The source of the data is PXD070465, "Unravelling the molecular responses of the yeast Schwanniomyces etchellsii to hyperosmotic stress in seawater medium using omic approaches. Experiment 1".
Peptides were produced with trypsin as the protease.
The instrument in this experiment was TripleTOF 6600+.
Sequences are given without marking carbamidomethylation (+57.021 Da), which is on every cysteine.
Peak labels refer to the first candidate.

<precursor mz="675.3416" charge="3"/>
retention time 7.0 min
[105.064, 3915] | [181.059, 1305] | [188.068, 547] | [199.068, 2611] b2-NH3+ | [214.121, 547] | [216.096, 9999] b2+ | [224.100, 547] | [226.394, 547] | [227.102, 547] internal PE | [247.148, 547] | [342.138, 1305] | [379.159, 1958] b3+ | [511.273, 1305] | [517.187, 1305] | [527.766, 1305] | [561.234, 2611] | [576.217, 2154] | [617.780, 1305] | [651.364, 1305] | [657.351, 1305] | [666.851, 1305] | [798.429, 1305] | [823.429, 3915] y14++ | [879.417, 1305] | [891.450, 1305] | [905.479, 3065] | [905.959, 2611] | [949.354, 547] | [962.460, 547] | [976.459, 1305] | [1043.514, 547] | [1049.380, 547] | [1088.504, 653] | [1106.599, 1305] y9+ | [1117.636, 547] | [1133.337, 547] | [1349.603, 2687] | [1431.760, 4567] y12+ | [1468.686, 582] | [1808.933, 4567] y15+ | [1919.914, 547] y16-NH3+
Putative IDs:
#1 SQYVDPEVPKDQKPHEK [0.90]
Modifications: none; Backbone bonds with an ion: 4 of 16; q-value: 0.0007; Measured neutral mass: 2023.003 Da; Residues the ladder does not order: S1-Q2, V4-D5, P6-V8, P9-K17